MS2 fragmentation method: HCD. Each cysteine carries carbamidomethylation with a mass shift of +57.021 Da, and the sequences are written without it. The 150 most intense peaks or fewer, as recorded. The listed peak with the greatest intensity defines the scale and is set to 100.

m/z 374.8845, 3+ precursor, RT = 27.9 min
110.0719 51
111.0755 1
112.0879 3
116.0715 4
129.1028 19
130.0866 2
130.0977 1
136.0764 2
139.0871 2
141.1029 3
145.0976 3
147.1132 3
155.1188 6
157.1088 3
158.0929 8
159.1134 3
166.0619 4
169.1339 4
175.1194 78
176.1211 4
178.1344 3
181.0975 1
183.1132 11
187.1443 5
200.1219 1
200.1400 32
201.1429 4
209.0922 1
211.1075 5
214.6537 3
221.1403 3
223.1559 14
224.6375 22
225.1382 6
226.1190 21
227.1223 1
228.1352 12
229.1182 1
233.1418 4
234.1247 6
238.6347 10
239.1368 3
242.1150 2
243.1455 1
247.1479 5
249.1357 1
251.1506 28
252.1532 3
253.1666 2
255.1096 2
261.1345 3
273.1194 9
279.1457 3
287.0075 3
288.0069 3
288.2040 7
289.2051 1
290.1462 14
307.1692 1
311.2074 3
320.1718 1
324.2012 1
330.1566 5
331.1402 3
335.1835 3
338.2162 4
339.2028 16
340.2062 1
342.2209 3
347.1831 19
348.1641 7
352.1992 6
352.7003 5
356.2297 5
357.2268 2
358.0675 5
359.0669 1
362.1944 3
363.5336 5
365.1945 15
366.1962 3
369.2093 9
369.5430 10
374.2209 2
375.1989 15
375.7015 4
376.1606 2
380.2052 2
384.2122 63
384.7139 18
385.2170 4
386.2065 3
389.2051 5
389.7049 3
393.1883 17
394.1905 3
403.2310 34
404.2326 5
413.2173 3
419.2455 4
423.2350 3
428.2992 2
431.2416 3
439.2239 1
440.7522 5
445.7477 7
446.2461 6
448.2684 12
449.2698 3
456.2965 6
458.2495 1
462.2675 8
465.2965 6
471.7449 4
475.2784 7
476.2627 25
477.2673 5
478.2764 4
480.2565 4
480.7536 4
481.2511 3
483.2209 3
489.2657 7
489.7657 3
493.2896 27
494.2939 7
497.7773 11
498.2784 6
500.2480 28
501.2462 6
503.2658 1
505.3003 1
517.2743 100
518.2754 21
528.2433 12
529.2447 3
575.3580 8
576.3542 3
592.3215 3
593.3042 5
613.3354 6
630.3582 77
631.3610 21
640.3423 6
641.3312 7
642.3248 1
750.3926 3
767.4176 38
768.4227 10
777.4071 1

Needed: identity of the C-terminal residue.
Arginine, R.

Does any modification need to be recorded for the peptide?
Modifications to report: none.

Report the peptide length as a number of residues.
Its length is 9 residues.

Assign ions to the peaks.
175.1194 [y1 +R]; 290.1462 [y2 +D]; 403.2310 [y3 +L]; 517.2743 [y4 +N]; 630.3582 [y5 +L]; 767.4176 [y6 +H]; 384.2122 [y6++]; 440.7522 [y7++ +I]; 497.7773 [y8++ +N]; 243.1455 [b2 +KN]; 356.2297 [b3 +I]; 493.2896 [b4 +H]; 247.1479 [b4++]; 157.1088 [y1-H2O]; 158.0929 [y1-NH3]; 273.1194 [y2-NH3]; 385.2170 [y3-H2O]; 386.2065 [y3-NH3]; 500.2480 [y4-NH3]; 613.3354 [y5-NH3]; 307.1692 [y5-NH3++]; 750.3926 [y6-NH3]; 489.2657 [y8-NH3++]; 226.1190 [b2-NH3]; 338.2162 [b3-H2O]; 339.2028 [b3-NH3]; 475.2784 [b4-H2O]; 476.2627 [b4-NH3]; 238.6347 [b4-NH3++]; 352.1992 [b6-NH3++]; 465.2965 [a4]; 369.2093 [p-NH3+++]; 200.1400 [internal-NI-CO]; 223.1559 [internal-IH-CO]; 228.1352 [internal-NI]; 229.1182 [internal-LD]; 251.1506 [internal-IH]; 365.1945 [internal-NIH]; 478.2764 [internal-NIHL]; 110.0719 [immonium H]; 112.0879 [immonium R-NH3]; 111.0755 [immonium H isotope]; 176.1211 [y1 isotope]; 201.1429 [internal-NI-CO isotope]; 227.1223 [b2-NH3 isotope]; 239.1368 [b4-NH3++ isotope]; 252.1532 [internal-IH isotope]; 340.2062 [b3-NH3 isotope]; 352.7003 [b6-NH3++ isotope]; 366.1962 [internal-NIH isotope]; 369.5430 [p-NH3+++ isotope]; 384.7139 [y6++ isotope]; 404.2326 [y3 isotope]; 477.2673 [b4-NH3 isotope]; 489.7657 [y8-NH3++ isotope]; 494.2939 [b4 isotope]; 498.2784 [y8++ isotope]; 518.2754 [y4 isotope]; 631.3610 [y5 isotope]; 768.4227 [y6 isotope]

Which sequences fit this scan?
1. KNIHLNLDR | secure, 99%